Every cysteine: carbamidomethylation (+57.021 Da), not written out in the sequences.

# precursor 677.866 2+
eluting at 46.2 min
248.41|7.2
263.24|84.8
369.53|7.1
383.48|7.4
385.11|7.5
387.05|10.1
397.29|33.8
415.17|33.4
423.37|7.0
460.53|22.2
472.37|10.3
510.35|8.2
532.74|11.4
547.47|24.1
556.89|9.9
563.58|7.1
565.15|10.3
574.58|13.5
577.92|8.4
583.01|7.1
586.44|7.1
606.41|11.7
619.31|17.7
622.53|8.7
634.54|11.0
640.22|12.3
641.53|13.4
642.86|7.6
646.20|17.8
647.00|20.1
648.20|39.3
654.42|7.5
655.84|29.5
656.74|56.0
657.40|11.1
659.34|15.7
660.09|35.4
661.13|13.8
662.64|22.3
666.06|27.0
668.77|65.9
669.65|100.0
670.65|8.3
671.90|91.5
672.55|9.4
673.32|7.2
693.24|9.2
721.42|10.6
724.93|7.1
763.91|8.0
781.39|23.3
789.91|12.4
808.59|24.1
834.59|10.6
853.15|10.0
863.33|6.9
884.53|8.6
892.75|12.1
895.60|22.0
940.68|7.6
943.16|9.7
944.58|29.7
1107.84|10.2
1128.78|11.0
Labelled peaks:
248.41,y2 +TK
460.53,y4 +PD
547.47,y5 +S
634.54,y6 +S
781.39,y7 +F
944.58,y8 +Y
1128.78,y10 +AL
565.15,y10 2+
574.58,b5
721.42,b6 +F
808.59,b7 +S
895.60,b8 +S
1107.84,b10 +PD
383.48,a4
668.77,parent-H2O 2+
Call: LLALYFSSPDTK 99%
Modified residues: none | Elemental formula: C64H99N13O19 | Calculated monoisotopic mass: 1353.7180 Da | Matched intensity: 24% | Bond coverage: 7 of 11 | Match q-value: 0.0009 | Neutral mass: 1353.717 Da

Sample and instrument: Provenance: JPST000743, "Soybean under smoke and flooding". Sample conditions: organism: Glycine max. For digestion, trypsin was used. Spectrometer: LTQ Orbitrap. Fragment masses are of low resolution, good to about 0.5 m/z.